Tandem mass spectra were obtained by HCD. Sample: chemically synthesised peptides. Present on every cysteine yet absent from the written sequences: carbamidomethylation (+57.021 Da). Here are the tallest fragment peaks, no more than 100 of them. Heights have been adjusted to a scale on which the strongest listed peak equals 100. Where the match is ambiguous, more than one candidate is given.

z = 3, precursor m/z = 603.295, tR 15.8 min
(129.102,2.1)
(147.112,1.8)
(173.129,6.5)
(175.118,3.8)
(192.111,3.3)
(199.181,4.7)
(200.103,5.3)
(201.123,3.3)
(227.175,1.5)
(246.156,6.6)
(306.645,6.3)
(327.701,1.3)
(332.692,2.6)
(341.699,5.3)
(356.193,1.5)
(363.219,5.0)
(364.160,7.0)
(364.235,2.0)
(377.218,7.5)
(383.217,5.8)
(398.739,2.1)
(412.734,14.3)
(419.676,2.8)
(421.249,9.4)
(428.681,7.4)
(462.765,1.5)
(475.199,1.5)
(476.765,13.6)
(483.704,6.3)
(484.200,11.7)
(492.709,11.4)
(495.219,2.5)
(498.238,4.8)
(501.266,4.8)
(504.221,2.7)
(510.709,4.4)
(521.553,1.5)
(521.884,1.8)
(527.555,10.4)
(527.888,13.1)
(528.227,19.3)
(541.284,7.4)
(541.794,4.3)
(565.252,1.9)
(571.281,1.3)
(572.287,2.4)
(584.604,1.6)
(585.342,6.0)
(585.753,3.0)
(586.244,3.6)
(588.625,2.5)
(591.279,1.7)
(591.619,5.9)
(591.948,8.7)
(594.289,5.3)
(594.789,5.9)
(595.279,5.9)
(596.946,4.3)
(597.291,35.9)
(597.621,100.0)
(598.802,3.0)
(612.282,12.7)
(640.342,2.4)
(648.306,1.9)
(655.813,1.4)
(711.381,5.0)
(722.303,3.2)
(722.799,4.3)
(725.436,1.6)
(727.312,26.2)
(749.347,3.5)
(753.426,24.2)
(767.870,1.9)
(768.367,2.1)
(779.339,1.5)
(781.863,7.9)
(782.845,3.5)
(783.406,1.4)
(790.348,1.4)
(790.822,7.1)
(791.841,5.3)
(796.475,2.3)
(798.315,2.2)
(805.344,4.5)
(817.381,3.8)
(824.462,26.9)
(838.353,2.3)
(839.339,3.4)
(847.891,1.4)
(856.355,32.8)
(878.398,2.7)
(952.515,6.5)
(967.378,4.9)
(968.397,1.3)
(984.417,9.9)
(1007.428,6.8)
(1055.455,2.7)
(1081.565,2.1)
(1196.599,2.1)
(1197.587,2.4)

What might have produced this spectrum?
LLRDSPAAQEDNDHAR 0.99

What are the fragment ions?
{"175.118": "y_1", "246.156": "y_2", "383.217": "y_3", "192.111": "y_3++", "498.238": "y_4", "612.282": "y_5", "306.645": "y_5++", "727.312": "y_6", "364.160": "y_6++", "856.355": "y_7", "428.681": "y_7++", "984.417": "y_8", "492.709": "y_8++", "1055.455": "y_9", "528.227": "y_9++", "847.891": "y_15++", "227.175": "b_2", "585.342": "b_5", "341.699": "b_6++", "753.426": "b_7", "377.218": "b_7++", "824.462": "b_8", "412.734": "b_8++", "952.515": "b_9", "476.765": "b_9++", "1081.565": "b_10", "541.284": "b_10++", "1196.599": "b_11", "598.802": "b_11++", "655.813": "b_12++", "781.863": "b_14++", "817.381": "b_15++", "838.353": "y_7-H2O", "839.339": "y_7-NH3", "419.676": "y_7-H2O++", "967.378": "y_8-NH3", "483.704": "y_8-H2O++", "484.200": "y_8-NH3++", "782.845": "y_14-NH3++", "332.692": "b_6-H2O++", "199.181": "a_2", "597.291": "precursor-H2O+++", "597.621": "precursor-NH3+++", "200.103": "int. AQ"}

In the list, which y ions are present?
y1, y2, y3, y4, y5, y6, y7, y8, y9 and y15.